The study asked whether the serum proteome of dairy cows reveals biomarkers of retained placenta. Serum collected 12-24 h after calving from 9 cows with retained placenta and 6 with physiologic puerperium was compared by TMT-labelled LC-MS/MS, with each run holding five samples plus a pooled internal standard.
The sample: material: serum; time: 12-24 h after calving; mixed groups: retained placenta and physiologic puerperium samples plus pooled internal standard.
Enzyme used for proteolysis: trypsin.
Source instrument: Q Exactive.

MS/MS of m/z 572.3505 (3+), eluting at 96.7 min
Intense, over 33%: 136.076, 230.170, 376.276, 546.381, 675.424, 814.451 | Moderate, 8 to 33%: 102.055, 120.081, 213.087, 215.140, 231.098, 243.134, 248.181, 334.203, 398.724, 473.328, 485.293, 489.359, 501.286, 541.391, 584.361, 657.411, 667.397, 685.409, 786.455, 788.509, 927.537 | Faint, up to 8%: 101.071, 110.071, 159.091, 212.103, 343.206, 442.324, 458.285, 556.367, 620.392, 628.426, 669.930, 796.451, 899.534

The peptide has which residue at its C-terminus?
K, lysine.

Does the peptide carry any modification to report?
Yep: a TMT 6/10/11-plex tag on the N-terminus and a TMT 6/10/11-plex tag on K12.

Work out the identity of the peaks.
102.055: imm. E, 213.087: internal TE-H2O, 215.140: internal EI-CO, 230.170: tag ion, 231.098: internal TE, 243.134: internal EI, 376.276: y1, 485.293: b3, 489.359: y2, 546.381: y3, 556.367: a4, 584.361: b4, 657.411: y4-H2O, 667.397: b5-H2O, 675.424: y4, 685.409: b5, 786.455: a6, 788.509: y5, 814.451: b6, 927.537: b7

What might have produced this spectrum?
[TMT6plex]-GPTVTEILEGLK[TMT6plex]
ID confidence: 99%
Alternatives: none close